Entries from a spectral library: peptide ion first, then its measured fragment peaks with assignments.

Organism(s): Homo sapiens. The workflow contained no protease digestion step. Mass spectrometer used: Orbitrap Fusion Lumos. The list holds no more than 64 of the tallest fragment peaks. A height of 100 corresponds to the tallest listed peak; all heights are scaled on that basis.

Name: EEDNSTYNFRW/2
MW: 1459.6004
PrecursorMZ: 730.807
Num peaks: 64
136.076 6 imm(Y)
174.740 6
182.080 9
188.071 6
205.097 6 y1
213.086 10
230.076 15 internal DN
231.097 22 a2
241.081 21 b2-H2O
259.092 7 b2
275.947 6
320.224 5
356.108 11 b3-H2O
361.198 20 y2
378.085 5
385.023 5
395.828 6
421.810 6
425.130 16
451.716 6
468.104 6
469.214 6
473.291 5
499.965 5
508.265 33 y3
539.173 8
541.200 6
554.258 7
557.183 18 b5-H2O
570.813 7
577.187 8
605.756 7
622.308 48 y4
623.192 7
624.355 6
625.749 7
626.840 7
714.249 7
747.188 7
760.856 7
781.059 6
785.372 100 y5
827.000 9
886.418 86 y6
894.454 8
898.027 8
937.434 17
956.524 10
968.334 8
973.450 69 y7
1005.591 7
1087.494 30 y8
1111.349 8
1134.006 9
1172.394 8
1202.522 66 y9
1231.067 9
1272.692 8
1344.931 8
1375.507 9
1414.950 11
1415.837 8
1423.772 9
1471.136 9
Reliability: 0.99

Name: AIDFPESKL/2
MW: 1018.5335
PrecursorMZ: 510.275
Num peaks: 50
120.081 4 imm(F)
129.102 5
132.102 1 y1
136.076 2
157.133 61 a2
182.081 3
185.128 20 b2
203.102 4
216.134 6 internal SK
227.102 3 internal PE
229.118 3 internal ID
231.097 4
235.107 5 internal DF-CO
260.196 4 y2
263.102 1 internal DF
300.155 24 b3
302.134 2
314.134 6 internal PES
347.228 10 y3
419.228 5 a4
424.218 2
442.229 16 internal PESK
447.224 2 b4
461.202 1 internal FPES
476.270 2 y4
489.197 2 internal DFPE
491.260 2
497.344 1
529.298 1
555.312 2 y5-H2O
558.219 1
573.323 62 y5
576.229 3
584.377 1
589.297 3
604.344 4
702.382 2 y6-H2O
704.324 2
717.429 2
720.392 34 y6
739.434 4
788.466 5
806.360 1
817.409 5 y7-H2O
818.400 3 y7-NH3
835.419 100 y7
838.503 3
871.433 4
948.504 3 y8
958.491 2
Reliability: 0.99